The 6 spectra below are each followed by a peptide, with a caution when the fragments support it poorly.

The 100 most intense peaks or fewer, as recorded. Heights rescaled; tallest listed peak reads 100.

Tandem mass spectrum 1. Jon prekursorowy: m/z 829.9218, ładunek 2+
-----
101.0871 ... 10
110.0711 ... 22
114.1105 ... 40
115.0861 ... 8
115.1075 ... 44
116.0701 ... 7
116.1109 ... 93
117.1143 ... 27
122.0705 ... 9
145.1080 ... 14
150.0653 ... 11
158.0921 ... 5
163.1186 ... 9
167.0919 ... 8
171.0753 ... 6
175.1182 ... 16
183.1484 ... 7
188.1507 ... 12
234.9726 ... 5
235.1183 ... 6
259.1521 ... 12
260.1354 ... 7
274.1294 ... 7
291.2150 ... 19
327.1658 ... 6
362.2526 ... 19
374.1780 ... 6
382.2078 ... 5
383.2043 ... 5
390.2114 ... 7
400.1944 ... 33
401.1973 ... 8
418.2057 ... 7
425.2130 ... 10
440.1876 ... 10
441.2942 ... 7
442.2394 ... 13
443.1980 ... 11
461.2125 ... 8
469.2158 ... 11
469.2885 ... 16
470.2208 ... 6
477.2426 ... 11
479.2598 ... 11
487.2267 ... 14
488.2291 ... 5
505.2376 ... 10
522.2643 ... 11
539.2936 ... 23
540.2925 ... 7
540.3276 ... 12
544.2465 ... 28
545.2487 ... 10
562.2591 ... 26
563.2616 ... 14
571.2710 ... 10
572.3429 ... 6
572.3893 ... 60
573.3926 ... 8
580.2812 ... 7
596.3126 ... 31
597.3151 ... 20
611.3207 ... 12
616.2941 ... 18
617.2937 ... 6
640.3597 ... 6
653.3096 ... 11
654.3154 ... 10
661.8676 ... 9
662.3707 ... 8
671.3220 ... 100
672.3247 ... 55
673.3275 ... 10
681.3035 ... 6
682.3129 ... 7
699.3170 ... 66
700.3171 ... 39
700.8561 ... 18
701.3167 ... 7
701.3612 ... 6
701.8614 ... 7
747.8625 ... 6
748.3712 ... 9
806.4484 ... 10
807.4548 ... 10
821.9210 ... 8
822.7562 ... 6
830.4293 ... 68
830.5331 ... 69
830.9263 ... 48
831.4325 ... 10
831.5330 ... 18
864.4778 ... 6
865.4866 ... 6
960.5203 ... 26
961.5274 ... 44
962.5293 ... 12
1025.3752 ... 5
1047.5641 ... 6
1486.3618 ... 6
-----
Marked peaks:
* 175.1182 = y1 +R
* 442.2394 = y4 +P(ox)GP
* 539.2936 = y5 +P
* 596.3126 = y6 +G
* 806.4484 = y8 +PI
* 960.5203 = y10 +PG
* 260.1354 = b1 +(itraq4)-D
* 418.2057 = b3 +GT
* 505.2376 = b4 +S
* 562.2591 = b5 +G
* 699.3170 = b6 +H
* 158.0921 = y1-NH3
* 425.2130 = y4-NH3
* 522.2643 = y5-NH3
* 400.1944 = b3-H2O
* 487.2267 = b4-H2O
* 544.2465 = b5-H2O
* 681.3035 = b6-H2O
* 390.2114 = a3
* 477.2426 = a4
* 671.3220 = a6
* 110.0711 = imm. H
* 145.1080 = cleaved tag
* 114.1105 = reporter
* 115.1075 = reporter
* 116.1109 = reporter
* 117.1143 = reporter
* 401.1973 = b3-H2O iso1
* 488.2291 = b4-H2O iso1
* 540.2925 = y5 iso1
* 545.2487 = b5-H2O iso1
* 563.2616 = b5 iso1
* 597.3151 = y6 iso1
* 672.3247 = a6 iso1
* 673.3275 = a6 iso2
* 700.3171 = b6 iso1
* 701.3167 = b6 iso2
* 807.4548 = y8 iso1
Candidates, best first:
#1 (itraq4)-DGTSGHPGPIGPP(ox)GPR, likely

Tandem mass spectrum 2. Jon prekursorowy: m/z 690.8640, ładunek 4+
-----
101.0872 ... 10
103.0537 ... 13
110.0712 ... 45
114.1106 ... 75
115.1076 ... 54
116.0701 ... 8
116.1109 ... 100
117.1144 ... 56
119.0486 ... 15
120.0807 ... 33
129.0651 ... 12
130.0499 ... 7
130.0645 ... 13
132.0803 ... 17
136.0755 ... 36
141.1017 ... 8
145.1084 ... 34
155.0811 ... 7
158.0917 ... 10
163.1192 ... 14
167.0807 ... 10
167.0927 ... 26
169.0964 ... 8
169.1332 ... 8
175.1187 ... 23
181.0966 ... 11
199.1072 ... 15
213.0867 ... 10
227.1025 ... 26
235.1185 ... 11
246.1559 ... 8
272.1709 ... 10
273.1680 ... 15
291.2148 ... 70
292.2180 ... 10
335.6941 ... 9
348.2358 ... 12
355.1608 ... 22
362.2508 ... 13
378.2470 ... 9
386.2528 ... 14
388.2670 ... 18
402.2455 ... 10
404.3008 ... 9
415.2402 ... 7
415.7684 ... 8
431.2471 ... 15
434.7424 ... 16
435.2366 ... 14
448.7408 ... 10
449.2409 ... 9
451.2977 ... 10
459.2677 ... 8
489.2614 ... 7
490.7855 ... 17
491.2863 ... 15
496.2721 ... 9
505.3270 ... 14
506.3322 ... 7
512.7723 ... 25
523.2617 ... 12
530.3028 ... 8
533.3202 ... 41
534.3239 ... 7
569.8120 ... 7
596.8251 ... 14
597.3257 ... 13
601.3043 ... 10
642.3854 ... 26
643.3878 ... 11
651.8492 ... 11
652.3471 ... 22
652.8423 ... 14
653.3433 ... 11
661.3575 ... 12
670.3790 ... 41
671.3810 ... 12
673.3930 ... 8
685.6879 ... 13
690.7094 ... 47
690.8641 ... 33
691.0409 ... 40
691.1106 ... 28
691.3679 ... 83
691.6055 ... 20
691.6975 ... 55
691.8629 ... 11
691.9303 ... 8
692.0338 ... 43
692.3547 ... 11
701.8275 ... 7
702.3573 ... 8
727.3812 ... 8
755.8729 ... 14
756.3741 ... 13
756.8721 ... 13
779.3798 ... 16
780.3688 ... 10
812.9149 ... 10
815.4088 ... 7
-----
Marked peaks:
* 175.1187 = y1 +R
* 246.1559 = y2 +A
* 523.2617 = y4 +NY
* 779.3798 = y7 +AAN
* 755.8729 = y12++
* 273.1680 = b1 +(itraq4)-Q
* 386.2528 = b2 +L
* 533.3202 = b3 +F
* 670.3790 = b4 +H
* 335.6941 = b4++
* 448.7408 = b6++ +PE
* 512.7723 = b7++ +Q
* 661.3575 = b14+++
* 158.0917 = y1-NH3
* 505.3270 = a3
* 642.3854 = a4
* 690.8641 = prec++++
* 355.1608 = internal PEQ
* 110.0712 = imm. H
* 120.0807 = imm. F
* 136.0755 = imm. Y
* 145.1084 = cleaved tag
* 114.1106 = reporter
* 115.1076 = reporter
* 116.1109 = reporter
* 117.1144 = reporter
* 449.2409 = b6++ iso1
* 506.3322 = a3 iso1
* 534.3239 = b3 iso1
* 643.3878 = a4 iso1
* 671.3810 = b4 iso1
* 691.1106 = prec++++ iso1
* 691.3679 = prec++++ iso2
* 756.3741 = y12++ iso1
* 756.8721 = y12++ iso2
Candidates, best first:
#1 (itraq4)-QLFHPEQLITGK(itraq4)E(cam)DAANNYAR, toss-up
#2 (itraq4)-QLFHPEQLITGK(itraq4)ED(cam)AANNYAR, long shot
Localization is not certain.

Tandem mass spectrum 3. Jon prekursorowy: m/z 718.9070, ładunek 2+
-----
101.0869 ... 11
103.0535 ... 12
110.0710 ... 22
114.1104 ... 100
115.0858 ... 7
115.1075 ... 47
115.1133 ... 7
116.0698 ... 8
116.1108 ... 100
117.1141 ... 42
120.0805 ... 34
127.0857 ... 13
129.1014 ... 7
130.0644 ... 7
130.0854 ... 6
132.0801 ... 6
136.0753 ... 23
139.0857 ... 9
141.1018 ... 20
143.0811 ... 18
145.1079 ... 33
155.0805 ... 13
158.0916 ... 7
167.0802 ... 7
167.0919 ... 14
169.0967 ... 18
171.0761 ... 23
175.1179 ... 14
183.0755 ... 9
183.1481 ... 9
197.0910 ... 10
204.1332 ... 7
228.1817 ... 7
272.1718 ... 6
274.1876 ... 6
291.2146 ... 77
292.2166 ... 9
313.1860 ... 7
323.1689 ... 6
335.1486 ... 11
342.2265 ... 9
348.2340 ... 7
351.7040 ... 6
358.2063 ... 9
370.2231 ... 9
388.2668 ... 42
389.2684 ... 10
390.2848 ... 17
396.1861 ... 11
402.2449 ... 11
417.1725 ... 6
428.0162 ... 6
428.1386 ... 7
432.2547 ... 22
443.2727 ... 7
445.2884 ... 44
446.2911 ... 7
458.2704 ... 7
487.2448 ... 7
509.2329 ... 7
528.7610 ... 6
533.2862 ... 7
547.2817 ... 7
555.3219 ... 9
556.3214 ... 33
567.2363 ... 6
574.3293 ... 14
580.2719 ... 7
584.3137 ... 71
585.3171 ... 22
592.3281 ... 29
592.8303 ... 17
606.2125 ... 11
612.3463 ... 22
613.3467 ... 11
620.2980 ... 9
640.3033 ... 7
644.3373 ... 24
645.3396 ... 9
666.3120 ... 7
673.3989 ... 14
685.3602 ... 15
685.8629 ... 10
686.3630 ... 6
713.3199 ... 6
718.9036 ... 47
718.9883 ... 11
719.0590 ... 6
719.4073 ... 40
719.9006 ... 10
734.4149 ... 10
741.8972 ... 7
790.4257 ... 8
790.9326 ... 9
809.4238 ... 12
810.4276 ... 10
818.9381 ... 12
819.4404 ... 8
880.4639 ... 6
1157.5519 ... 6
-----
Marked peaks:
* 291.2146 = y1 +K(itraq4)
* 390.2848 = y2 +V
* 734.4149 = y5 +SAE(cam)
* 370.2231 = b3 +(itraq4)-GPA
* 533.2862 = b4 +Y
* 790.4257 = b7 +GLS
* 274.1876 = y1-NH3
* 342.2265 = a3
* 718.9036 = prec++
* 136.0753 = imm. Y
* 145.1079 = cleaved tag
* 114.1104 = reporter
* 115.1075 = reporter
* 115.1133 = reporter
* 116.1108 = reporter
* 117.1141 = reporter
* 292.2166 = y1 iso1
* 719.4073 = prec++ iso1
Candidates, best first:
#1 (itraq4)-GPAYGLSAE(cam)VK(itraq4), toss-up

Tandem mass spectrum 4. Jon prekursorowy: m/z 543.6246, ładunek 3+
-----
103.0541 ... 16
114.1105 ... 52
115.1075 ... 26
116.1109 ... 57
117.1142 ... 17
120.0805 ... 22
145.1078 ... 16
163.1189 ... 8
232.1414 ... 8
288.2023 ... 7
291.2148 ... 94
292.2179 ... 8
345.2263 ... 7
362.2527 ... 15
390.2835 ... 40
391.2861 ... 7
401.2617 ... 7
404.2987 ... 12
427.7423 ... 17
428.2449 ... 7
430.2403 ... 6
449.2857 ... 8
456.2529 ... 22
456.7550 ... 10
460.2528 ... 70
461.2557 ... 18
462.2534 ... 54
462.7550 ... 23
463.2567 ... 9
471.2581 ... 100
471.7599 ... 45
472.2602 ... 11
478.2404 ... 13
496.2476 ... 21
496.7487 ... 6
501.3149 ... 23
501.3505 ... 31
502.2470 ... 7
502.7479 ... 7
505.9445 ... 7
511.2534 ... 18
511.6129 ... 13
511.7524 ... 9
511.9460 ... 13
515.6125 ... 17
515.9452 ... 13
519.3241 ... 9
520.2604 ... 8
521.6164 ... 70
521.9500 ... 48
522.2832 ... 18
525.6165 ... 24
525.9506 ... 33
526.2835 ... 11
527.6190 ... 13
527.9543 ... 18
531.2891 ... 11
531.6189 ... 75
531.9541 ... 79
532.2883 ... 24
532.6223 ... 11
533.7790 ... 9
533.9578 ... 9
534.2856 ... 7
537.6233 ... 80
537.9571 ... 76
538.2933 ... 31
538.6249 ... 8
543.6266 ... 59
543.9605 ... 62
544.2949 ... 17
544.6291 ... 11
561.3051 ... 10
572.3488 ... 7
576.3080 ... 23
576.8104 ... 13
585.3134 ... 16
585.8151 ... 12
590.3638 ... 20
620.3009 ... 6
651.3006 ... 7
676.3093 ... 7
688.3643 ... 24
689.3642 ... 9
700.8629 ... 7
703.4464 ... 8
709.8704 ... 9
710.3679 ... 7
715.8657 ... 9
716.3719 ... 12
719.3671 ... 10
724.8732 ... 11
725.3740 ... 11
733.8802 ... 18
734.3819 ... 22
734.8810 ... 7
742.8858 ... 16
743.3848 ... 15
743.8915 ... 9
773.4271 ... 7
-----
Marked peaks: no assignments
Candidates, best first: unidentified

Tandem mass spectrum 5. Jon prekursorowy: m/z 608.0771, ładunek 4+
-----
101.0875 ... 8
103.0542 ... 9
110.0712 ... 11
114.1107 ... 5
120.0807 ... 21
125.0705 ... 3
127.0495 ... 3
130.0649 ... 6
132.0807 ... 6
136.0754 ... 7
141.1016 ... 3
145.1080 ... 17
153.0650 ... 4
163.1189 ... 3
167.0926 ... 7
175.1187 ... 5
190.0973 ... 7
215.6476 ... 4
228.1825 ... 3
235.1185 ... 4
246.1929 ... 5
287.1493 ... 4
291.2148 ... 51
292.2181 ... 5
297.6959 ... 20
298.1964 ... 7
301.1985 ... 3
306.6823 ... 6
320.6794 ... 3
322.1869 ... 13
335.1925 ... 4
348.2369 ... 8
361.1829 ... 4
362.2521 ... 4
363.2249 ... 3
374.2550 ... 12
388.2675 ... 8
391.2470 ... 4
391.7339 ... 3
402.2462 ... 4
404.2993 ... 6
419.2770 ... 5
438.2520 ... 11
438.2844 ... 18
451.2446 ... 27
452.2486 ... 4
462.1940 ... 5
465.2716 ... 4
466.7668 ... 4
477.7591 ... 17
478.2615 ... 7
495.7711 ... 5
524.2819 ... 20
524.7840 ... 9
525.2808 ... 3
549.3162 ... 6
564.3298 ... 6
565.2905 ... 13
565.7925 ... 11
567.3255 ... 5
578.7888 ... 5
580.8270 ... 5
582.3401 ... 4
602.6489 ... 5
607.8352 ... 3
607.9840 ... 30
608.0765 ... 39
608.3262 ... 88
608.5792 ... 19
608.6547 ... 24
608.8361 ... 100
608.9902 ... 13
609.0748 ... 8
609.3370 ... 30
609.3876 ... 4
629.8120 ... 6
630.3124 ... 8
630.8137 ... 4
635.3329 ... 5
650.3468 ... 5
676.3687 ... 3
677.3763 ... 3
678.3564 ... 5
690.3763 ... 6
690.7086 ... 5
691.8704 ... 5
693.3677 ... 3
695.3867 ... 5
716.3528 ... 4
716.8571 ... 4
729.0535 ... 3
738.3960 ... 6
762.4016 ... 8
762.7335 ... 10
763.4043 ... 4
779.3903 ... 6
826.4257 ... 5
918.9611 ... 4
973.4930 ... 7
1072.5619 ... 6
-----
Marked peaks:
* 291.2148 = y1 +K(itraq4)
* 297.6959 = y3++ +FR
* 477.7591 = y7++
* 578.7888 = y9++ +SD
* 635.3329 = y10++ +I
* 691.8704 = y11++ +I
* 690.3763 = y15+++
* 361.1829 = b2 +(itraq4)-TD
* 438.2520 = b5++ +LEK(itraq4)
* 524.2819 = b6++ +D(cam)
* 580.8270 = b7++ +I
* 738.3960 = b10++ +ISD
* 215.6476 = y2-NH3++
* 608.0765 = prec++++
* 120.0807 = imm. F
* 145.1080 = cleaved tag
* 114.1107 = reporter
* 292.2181 = y1 iso1
* 298.1964 = y3++ iso1
* 478.2615 = y7++ iso1
* 524.7840 = b6++ iso1
* 525.2808 = b6++ iso2
* 608.3262 = prec++++ iso1
* 608.5792 = prec++++ iso2
* 690.7086 = y15+++ iso1
Candidates, best first:
#1 (itraq4)-TDLEK(itraq4)D(cam)IISDTSGDFRK(itraq4), toss-up
#2 (itraq4)-TDLE(cam)K(itraq4)DIISDTSGDFRK(itraq4), long shot
Localization is not certain.

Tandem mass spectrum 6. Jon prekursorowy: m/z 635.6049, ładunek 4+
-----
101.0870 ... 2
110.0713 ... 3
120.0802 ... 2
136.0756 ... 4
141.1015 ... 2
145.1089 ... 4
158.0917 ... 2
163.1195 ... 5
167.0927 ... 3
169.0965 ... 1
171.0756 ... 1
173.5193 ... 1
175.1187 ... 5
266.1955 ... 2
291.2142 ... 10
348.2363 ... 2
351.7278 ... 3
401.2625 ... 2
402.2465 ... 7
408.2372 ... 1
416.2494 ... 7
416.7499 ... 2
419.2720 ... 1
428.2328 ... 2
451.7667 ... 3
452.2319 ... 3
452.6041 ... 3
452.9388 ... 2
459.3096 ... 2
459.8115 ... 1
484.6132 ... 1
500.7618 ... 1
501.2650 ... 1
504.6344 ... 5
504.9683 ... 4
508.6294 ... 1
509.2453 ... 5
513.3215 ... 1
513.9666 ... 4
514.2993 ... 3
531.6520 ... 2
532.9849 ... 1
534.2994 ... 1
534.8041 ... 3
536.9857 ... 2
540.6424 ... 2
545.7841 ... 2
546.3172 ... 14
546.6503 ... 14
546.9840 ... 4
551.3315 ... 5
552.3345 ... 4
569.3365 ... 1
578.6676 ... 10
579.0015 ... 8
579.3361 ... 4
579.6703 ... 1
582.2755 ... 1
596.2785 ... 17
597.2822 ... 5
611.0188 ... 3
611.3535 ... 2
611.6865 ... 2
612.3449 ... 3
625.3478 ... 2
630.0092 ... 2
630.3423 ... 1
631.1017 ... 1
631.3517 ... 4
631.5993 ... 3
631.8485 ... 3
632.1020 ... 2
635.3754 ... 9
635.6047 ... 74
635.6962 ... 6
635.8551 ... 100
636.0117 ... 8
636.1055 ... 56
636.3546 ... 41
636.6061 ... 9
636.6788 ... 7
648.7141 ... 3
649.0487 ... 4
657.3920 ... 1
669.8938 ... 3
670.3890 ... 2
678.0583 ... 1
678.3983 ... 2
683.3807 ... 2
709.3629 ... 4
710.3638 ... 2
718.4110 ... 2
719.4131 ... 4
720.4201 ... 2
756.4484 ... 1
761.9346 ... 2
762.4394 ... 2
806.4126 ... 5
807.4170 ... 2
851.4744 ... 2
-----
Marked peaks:
* 175.1187 = y1 +R
* 509.2453 = y5
* 596.2785 = y6 +S
* 709.3629 = y7 +I
* 806.4126 = y8 +P
* 500.7618 = y10++ +PP
* 351.7278 = b3++ +(itraq4)-K(itraq4)RE
* 416.2494 = b4++ +E
* 451.7667 = b5++ +A
* 678.3983 = b9++
* 452.6041 = b9+++
* 513.9666 = b11+++ +P(ox)A
* 546.3172 = b12+++ +P
* 578.6676 = b13+++ +P
* 611.0188 = b14+++ +P
* 648.7141 = b15+++ +I
* 158.0917 = y1-NH3
* 534.8041 = b7-H2O++
* 669.8938 = b9-NH3++
* 761.9346 = b11-NH3++
* 631.1017 = prec-H2O++++
* 631.3517 = prec-NH3++++
* 635.6047 = prec++++
* 141.1015 = internal AP-CO
* 169.0965 = internal AP
* 136.0756 = imm. Y
* 145.1089 = cleaved tag
* 416.7499 = b4++ iso1
* 452.9388 = b9+++ iso1
* 501.2650 = y10++ iso1
* 514.2993 = b11+++ iso1
* 546.6503 = b12+++ iso1
* 546.9840 = b12+++ iso2
* 579.0015 = b13+++ iso1
* 579.3361 = b13+++ iso2
* 579.6703 = b13+++ iso3
* 597.2822 = y6 iso1
* 611.3535 = b14+++ iso1
* 611.6865 = b14+++ iso2
* 631.5993 = prec-NH3++++ iso1
* 631.8485 = prec-NH3++++ iso2
* 632.1020 = prec-NH3++++ iso3
* 635.8551 = prec++++ iso1
* 636.1055 = prec++++ iso2
* 636.3546 = prec++++ iso3
* 649.0487 = b15+++ iso1
* 710.3638 = y7 iso1
* 762.4394 = b11-NH3++ iso1
* 807.4170 = y8 iso1
Candidates, best first:
#1 (itraq4)-K(itraq4)REEAPSLRP(ox)APPPISGGGYR, toss-up
#2 (itraq4)-K(itraq4)REEAPSLRPAPP(ox)PISGGGYR, long shot
#3 (itraq4)-K(itraq4)REEAPSLRPAP(ox)PPISGGGYR, long shot
Localization is not certain.

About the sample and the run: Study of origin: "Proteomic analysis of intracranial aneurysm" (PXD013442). The sample was prepared from Homo sapiens. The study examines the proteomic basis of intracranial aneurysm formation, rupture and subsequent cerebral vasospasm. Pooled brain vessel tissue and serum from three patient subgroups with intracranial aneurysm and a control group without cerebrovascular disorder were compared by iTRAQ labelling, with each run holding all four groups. Conditions of this sample: material: brain vessel tissue; groups in itraq mix: control and three intracranial aneurysm subgroups (pooled). Enzyme used for proteolysis: trypsin. The peptide ions were fragmented by HCD; the mass spectrometer was LTQ Orbitrap.